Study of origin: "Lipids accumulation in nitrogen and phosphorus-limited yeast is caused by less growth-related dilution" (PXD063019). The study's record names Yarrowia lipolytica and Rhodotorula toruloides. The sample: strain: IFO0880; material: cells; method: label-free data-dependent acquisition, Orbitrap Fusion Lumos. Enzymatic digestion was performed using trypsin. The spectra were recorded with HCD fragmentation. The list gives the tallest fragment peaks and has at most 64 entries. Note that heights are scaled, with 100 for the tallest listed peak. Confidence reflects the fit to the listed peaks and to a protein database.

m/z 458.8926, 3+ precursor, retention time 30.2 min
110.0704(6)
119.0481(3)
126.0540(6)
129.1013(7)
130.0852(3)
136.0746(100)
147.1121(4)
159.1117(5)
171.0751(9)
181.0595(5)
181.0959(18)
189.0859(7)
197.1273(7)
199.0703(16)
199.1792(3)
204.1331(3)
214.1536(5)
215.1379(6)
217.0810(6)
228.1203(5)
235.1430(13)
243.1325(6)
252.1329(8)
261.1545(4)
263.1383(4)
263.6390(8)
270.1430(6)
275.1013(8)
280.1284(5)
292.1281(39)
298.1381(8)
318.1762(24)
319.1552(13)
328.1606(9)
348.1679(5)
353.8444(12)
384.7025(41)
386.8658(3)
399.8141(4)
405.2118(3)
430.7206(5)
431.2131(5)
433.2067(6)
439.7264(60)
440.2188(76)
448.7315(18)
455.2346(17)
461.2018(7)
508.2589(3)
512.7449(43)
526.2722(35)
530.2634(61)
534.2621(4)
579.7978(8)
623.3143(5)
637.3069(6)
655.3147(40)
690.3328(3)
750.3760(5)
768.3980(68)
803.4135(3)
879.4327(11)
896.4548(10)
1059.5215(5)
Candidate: ESVYQLEAHGGGK
Probability: 0.99
Formula: C59H91N17O21; Theoretical neutral mass: 1373.6575 Da; Mass error: -1.1 ppm; Share of listed intensity explained: 82%; Backbone bonds with an ion: 12 of 12; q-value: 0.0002; Observed mass: 1373.656 Da; Residues whose order the peaks leave open: none
Peak labels: {"110.0704": "immonium H", "129.1013": "y1-18", "130.0852": "y1-17", "136.0746": "immonium Y", "147.1121": "y1", "189.0859": "a2", "199.0703": "b2-18", "204.1331": "y2", "215.1379": "internal LE-28", "217.0810": "b2", "228.1203": "y5^2", "235.1430": "internal VY-28", "243.1325": "internal LE", "261.1545": "y3", "263.1383": "internal VY", "263.6390": "y6^2", "292.1281": "internal YQ", "298.1381": "b3-18", "318.1762": "y4", "319.1552": "y7-18^2", "328.1606": "y7^2", "353.8444": "y10^3", "384.7025": "y8^2", "386.8658": "y11^3", "405.2118": "internal YQL", "439.7264": "y9-18^2", "440.2188": "y9-17^2", "448.7315": "y9^2", "455.2346": "y5", "461.2018": "b4-18", "526.2722": "y6", "530.2634": "y10^2", "579.7978": "y11^2", "623.3143": "y12^2", "637.3069": "y7-18", "655.3147": "y7", "768.3980": "y8", "879.4327": "y9-17", "896.4548": "y9", "1059.5215": "y10"}